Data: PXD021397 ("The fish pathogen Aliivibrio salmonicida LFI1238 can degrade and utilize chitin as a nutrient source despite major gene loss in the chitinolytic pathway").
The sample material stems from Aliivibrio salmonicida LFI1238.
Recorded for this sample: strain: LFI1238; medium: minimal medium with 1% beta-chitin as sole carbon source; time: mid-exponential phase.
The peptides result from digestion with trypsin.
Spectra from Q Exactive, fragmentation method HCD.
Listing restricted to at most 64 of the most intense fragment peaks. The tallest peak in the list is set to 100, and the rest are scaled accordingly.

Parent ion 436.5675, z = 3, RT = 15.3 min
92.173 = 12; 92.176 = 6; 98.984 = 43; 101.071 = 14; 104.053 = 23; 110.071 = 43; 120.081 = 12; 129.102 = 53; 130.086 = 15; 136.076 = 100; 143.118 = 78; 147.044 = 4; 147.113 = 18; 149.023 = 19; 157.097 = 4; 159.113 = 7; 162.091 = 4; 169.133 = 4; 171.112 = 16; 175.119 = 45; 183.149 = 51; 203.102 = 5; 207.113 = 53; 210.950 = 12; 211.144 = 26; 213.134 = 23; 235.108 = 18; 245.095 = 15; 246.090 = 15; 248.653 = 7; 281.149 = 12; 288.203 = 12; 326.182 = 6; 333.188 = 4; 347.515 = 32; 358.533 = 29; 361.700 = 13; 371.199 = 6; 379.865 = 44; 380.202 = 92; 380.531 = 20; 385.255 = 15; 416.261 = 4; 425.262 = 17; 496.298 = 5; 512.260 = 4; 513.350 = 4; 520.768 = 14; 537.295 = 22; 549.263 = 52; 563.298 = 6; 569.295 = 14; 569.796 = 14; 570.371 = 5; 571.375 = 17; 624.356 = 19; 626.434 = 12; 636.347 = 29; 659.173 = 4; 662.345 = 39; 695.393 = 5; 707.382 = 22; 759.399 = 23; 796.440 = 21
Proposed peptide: GIPPM[Oxidation]TAGAAHIR (confidence 99%)
Modified residues: oxidation on M5
Chemical formula: C56H94N18O16S
Monoisotopic mass: 1306.6816 Da
Precursor mass error: -0.7 ppm
Explained intensity: 33%
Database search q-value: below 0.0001
From protein: Chaperone protein HscA homolog (hscA, B6EGX9)
Residues: 458-470
Measured neutral mass: 1306.681 Da
Order not shown by the fragments: G1-I2, P4-M5, G8-A9
Fragment matches:
92.173 = 12 [?]; 92.176 = 6 [?]; 98.984 = 43 [?]; 101.071 = 14 [?]; 104.053 = 23 [Imm-M]; 110.071 = 43 [Imm-H]; 120.081 = 12 [?]; 129.102 = 53 [?]; 130.086 = 15 [?]; 136.076 = 100 [?]; 143.118 = 78 [a(2)]; 147.044 = 4 [?]; 147.113 = 18 [?]; 149.023 = 19 [?]; 157.097 = 4 [?]; 159.113 = 7 [?]; 162.091 = 4 [?]; 169.133 = 4 [?]; 171.112 = 16 [b(2)]; 175.119 = 45 [y(1)]; 183.149 = 51 [?]; 203.102 = 5 [?]; 207.113 = 53 [?]; 210.950 = 12 [?]; 211.144 = 26 [?]; 213.134 = 23 [y(3)++]; 235.108 = 18 [?]; 245.095 = 15 [?]; 246.090 = 15 [?]; 248.653 = 7 [y(4)++]; 281.149 = 12 [?]; 288.203 = 12 [y(2)]; 326.182 = 6 [?]; 333.188 = 4 [?]; 347.515 = 32 [y(10)+++]; 358.533 = 29 [?]; 361.700 = 13 [?]; 371.199 = 6 [?]; 379.865 = 44 [y(11)+++]; 380.202 = 92 [?]; 380.531 = 20 [?]; 385.255 = 15 [?]; 416.261 = 4 [?]; 425.262 = 17 [y(3)]; 496.298 = 5 [y(4)]; 512.260 = 4 [?]; 513.350 = 4 [?]; 520.768 = 14 [y(10)++]; 537.295 = 22 [y(11)-CH4SO++]; 549.263 = 52 [?]; 563.298 = 6 [?]; 569.295 = 14 [y(11)++]; 569.796 = 14 [y(11)++ 13C]; 570.371 = 5 [?]; 571.375 = 17 [?]; 624.356 = 19 [y(6)]; 626.434 = 12 [?]; 636.347 = 29 [?]; 659.173 = 4 [?]; 662.345 = 39 [?]; 695.393 = 5 [y(7)]; 707.382 = 22 [?]; 759.399 = 23 [?]; 796.440 = 21 [y(8)]